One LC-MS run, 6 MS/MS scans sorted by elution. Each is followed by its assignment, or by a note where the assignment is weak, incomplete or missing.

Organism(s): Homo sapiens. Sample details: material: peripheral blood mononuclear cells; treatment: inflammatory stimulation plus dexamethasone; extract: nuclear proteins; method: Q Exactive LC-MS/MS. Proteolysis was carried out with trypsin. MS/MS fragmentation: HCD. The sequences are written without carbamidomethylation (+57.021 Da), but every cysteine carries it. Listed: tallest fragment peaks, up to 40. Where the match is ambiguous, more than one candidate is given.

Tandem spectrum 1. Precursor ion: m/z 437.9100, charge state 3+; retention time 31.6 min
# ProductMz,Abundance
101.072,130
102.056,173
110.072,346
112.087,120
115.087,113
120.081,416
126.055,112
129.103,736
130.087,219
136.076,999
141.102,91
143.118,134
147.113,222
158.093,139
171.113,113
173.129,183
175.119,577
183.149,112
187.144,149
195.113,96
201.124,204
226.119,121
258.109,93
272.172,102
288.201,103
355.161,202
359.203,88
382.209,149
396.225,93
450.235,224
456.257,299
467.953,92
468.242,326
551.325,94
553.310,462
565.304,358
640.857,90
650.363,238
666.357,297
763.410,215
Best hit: QEPLPPPPPPSR
Confidence in the match: probable, 90%
Modified residues: none | Error: +7.5 ppm | Explained intensity: 38% | Residues whose order the peaks leave open: Q1-E2, P10-S11
Identified fragments: a(1) 101.07; imm. E 102.06; imm. R-NH3 112.09; y(1)-NH3 158.09; y(1) 175.12; b(2) 258.11; b(3) 355.16; y(3) 359.20; b(4)-H2O 450.24; y(4) 456.26; b(4) 468.24; y(5) 553.31; b(5) 565.30; y(6) 650.36

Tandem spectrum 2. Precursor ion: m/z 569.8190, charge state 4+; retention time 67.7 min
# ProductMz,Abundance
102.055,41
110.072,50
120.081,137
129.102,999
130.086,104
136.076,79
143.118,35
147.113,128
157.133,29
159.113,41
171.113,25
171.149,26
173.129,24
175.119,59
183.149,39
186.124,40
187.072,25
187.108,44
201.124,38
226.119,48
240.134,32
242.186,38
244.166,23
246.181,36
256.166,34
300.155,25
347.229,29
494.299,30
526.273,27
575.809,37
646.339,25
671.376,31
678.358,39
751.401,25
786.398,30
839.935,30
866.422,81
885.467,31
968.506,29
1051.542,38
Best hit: IKVSGLGEKVDVGKDQEFTVK
Confidence in the match: secure, 99%
Modified residues: none | Error: +2.0 ppm | Explained intensity: 68% | Residues whose order the peaks leave open: I1-K2, S4-L6, G7-D11, G13-K14, Q16-E17
Identified fragments: imm. E 102.06; imm. F 120.08; y(1)-H2O 129.10; y(1)-NH3 130.09; y(1) 147.11; b(2) 242.19; y(2) 246.18; internal LGE 300.16; y(3) 347.23; y(4) 494.30; y(9)++ 526.27; y(10)++ 575.81; y(6) 751.40; y(15)++ 839.94; y(7) 866.42; y(18)++ 968.51; y(9) 1051.54

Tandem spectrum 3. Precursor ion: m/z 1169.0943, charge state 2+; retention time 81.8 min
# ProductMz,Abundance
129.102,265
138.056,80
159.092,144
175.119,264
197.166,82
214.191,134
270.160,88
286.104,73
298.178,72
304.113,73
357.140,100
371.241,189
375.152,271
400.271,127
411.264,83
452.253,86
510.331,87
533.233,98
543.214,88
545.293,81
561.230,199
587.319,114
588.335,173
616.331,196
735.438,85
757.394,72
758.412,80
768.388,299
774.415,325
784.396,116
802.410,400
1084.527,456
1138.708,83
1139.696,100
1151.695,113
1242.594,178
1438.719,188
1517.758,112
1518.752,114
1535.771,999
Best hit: KISSEAWPPVGTPPSSESEPVR
Confidence in the match: probable, 90%
Modified residues: none | Error: +3.9 ppm | Explained intensity: 72% | Residues whose order the peaks leave open: K1-E5, P9-V10, G11-T12, P13-E17, S18-E19, P20-V21
Identified fragments: imm. W 159.09; y(1) 175.12; a(2) 214.19; internal SSE-H2O 286.10; internal SSE 304.11; y(3) 371.24; internal SSEA 375.15; internal PPVGT 452.25; b(5) 545.29; y(5) 587.32; a(6) 588.34; b(6) 616.33; y(15)++ 768.39; a(7) 774.42; b(7)-H2O 784.40; b(7) 802.41; y(10) 1084.53; y(12) 1242.59; y(14) 1438.72; b(15)-NH3 1517.76; y(15)-NH3 1518.75; y(15) 1535.77

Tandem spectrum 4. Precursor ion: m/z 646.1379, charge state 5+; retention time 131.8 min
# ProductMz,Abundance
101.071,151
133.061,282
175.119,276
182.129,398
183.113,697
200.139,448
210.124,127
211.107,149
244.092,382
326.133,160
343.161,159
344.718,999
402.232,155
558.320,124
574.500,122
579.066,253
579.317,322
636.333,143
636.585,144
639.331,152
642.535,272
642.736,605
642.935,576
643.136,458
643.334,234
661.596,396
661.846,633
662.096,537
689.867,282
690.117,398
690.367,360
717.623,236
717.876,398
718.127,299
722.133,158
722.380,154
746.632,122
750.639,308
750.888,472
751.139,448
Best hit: QVDQLTNDKARVEVERDNLAEDIMRLR
Confidence in the match: uncertain, 60%
Identified fragments: a(1) 101.07; y(1) 175.12; a(2) 200.14; b(2)-H2O 210.12; b(2)-NH3 211.11; b(3)-NH3 326.13; b(3) 343.16; y(5)++ 344.72; y(6)++ 402.23; y(4)-NH3 558.32; prec-H2O^5 642.54; prec-NH3^5 642.74; prec-NH3^5 13C 642.94; prec-NH3^5 13C2 643.14; prec-NH3^5 13C3 643.33

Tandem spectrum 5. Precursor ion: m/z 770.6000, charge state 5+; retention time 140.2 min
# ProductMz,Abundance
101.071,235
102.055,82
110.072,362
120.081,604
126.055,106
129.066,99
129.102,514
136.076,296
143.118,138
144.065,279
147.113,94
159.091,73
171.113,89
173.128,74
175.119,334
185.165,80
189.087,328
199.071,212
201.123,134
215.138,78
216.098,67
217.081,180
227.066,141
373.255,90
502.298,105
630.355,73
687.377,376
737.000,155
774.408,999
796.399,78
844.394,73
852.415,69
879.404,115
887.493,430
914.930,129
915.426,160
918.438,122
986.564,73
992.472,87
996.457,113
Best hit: DTNGSQFFITTKPTPHLDGHHVVFGQVISGQEVVR selected as M+1
Confidence in the match: probable, 85%
Modified residues: none | Explained intensity: 63% | Residues whose order the peaks leave open: D1-T2, N3-Q26
Identified fragments: imm. Q 101.07; imm. E 102.06; imm. H 110.07; imm. F 120.08; internal IS-CO 173.13; y(1) 175.12; a(2) 189.09; b(2)-H2O 199.07; internal IS 201.12; internal IT 215.14; internal TN 216.10; b(2) 217.08; y(3) 373.26; y(4) 502.30; y(5) 630.36; y(6) 687.38; y(7) 774.41; y(8) 887.49; y(9) 986.56; b(18)-NH3++ 992.47

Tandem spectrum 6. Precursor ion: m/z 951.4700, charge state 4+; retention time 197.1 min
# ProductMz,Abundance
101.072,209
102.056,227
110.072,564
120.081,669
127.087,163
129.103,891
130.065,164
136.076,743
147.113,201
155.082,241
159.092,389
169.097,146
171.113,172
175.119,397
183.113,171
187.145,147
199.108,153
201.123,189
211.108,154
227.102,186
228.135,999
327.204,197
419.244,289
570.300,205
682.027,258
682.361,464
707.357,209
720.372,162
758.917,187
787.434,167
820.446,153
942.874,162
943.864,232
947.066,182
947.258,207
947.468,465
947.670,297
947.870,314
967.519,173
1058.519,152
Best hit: LNVWDLSKIGEEQSAEDAEDGPPELLFIHGGHTAK
Confidence in the match: probable, 90%
Modified residues: none | Error: +0.6 ppm | Explained intensity: 50% | Residues whose order the peaks leave open: L1-N2, W4-D20, P22-L26, G30-A34
Identified fragments: imm. Q 101.07; imm. E 102.06; imm. H 110.07; imm. F 120.08; y(1)-H2O 129.10; y(1) 147.11; imm. W 159.09; y(2)-NH3 201.12; b(2)-NH3 211.11; b(2) 228.14; b(3) 327.20; y(6) 570.30; y(7) 707.36; y(14)++ 758.92; y(15)++ 787.43; y(8) 820.45; y(9) 967.52